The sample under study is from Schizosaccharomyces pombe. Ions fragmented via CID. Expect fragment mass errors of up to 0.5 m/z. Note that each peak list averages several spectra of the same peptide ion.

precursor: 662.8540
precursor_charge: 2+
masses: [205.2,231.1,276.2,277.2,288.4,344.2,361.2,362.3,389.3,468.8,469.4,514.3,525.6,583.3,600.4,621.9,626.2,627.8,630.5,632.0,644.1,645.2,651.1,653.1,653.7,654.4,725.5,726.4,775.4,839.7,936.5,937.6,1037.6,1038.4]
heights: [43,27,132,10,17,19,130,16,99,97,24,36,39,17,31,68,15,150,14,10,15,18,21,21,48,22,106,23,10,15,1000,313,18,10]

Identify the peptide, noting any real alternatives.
{"FGAIPNPNPEIR": 0.99}

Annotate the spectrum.
205.2: b2
276.2: b3
361.2: a4
389.3: b4
468.8: y8^2
514.3: y4
525.6: y9^2
600.4: b6
725.5: y6
726.4: y6 isotope
936.5: y8
937.6: y8 isotope
1037.6: b10
1038.4: b10 isotope